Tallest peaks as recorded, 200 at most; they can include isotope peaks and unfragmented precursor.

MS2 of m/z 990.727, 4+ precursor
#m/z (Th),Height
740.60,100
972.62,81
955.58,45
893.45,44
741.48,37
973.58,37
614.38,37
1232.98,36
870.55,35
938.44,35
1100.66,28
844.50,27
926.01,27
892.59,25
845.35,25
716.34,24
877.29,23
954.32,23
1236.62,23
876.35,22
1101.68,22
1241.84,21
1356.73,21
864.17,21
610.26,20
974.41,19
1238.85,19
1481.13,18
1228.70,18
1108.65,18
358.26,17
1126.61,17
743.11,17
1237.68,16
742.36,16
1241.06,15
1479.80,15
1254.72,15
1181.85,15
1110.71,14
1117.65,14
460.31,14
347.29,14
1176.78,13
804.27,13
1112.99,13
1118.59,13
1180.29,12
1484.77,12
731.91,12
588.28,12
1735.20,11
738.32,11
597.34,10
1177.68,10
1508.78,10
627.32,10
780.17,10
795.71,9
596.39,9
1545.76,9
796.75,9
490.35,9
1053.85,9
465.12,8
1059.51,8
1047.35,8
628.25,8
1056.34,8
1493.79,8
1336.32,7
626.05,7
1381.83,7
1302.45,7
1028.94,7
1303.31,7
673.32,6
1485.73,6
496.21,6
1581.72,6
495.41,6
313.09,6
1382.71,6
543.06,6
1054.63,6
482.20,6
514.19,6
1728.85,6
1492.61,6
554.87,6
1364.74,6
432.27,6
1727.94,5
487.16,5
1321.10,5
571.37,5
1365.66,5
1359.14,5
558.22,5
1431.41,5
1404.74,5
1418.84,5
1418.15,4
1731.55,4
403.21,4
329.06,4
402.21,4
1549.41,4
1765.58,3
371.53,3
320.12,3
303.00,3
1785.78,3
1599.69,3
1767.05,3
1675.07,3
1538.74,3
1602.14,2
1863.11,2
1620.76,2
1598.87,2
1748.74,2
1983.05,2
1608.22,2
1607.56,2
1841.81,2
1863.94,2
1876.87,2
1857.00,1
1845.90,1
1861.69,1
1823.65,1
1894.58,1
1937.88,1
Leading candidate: FQALQQQQQQQQNQQQQNQQPQQQQQQQQNPK [almost certain]
Chemical formula: C161H255N59O59 | Calculated mass: 3958.8767 Da | Share of listed intensity explained: 49% | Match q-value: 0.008 | Protein: SWI/SNF chromatin-remodeling complex subunit SWI1 (SWI1, P09547) | Measured neutral mass: 3958.879 Da
Peak identities: 347.29 b3+, 358.26 y3+, 432.27 a4+, 460.31 b4+, 571.37 b5-NH3+, 588.28 b5+, 596.39 y5-H2O+, 597.34 y5-NH3+, 614.38 y5+, 716.34 b6+, 740.60 y12++, 743.11 b12++, 844.50 b7+, 864.17 b14++, 870.55 y7+, 955.58 b8-NH3+, 972.62 b8+, 973.58 b8+ isotope, 1053.85 y17++, 1100.66 b9+, 1101.68 b9+ isotope, 1108.65 y9-H2O+, 1112.99 b18++, 1117.65 y18++, 1126.61 y9+, 1181.85 y19++, 1228.70 b10+, 1236.62 y10-H2O+, 1238.85 y20++, 1241.06 b20++, 1254.72 y10+, 1356.73 b11+, 1364.74 y11-H2O+, 1365.66 y11-H2O+ isotope, 1479.80 y12+, 1484.77 b12+, 1485.73 b12+ isotope, 1545.76 b25++, 1581.72 b13-NH3+, 1598.87 b13+, 1983.05 b16+

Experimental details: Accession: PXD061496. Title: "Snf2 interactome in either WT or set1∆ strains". The sample was taken from Saccharomyces cerevisiae. The study asks whether the histone H3K4 methyltransferase complex SET1C/COMPASS interacts with and methylates the SWI/SNF remodeler subunit Snf2 in vivo. GFP-tagged Snf2 was affinity-purified with GFP nanobodies from wild-type and set1 deletion yeast strains (three biological replicates each, plus untagged controls), and co-purifying proteins and modifications were identified by LC-MS/MS. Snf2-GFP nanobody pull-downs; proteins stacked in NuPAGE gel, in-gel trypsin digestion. Enzyme: trypsin. Instrument | Orbitrap Fusion. Fragments were measured at unit resolution, so match them within 0.5 m/z.